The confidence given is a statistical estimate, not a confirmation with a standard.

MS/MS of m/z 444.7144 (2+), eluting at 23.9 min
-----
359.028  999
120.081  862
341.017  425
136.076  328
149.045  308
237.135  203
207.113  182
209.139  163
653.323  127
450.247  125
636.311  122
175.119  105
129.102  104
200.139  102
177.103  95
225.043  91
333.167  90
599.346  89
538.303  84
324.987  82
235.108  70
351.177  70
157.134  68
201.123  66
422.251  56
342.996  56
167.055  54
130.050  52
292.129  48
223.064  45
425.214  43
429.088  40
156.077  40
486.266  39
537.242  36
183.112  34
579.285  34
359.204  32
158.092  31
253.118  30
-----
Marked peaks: 253.118 (y2), 237.135 (b2), 351.177 (b3), 450.247 (b4), 579.285 (b5), 636.311 (b6), 235.108 (y2-H2O), 292.129 (y3-H2O), 333.167 (b3-H2O), 209.139 (a2), 422.251 (a4), 120.081 (imm(F))
Candidates, best first: {"HVNVEGFS": "98%"}
Molecular formula: C39H57N11O13
Precursor error: +0.6 ppm
Share of listed intensity explained: 33%
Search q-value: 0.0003
Precursor neutral mass: 887.414 Da
Cleavage: one end was not made by the enzyme
Residues the ladder does not order: H1-V2, F7-S8

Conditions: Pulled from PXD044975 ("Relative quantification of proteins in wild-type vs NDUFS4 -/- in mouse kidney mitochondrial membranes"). The sample is from Mus musculus. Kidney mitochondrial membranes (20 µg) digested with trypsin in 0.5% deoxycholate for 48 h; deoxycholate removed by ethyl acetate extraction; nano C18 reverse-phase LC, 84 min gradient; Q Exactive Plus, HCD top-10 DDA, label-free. Experimental condition: material: kidney mitochondrial membranes; genotype: wild type; health: healthy; time: age 4-5 weeks. The digest was prepared with trypsin. How were the ions fragmented? By HCD.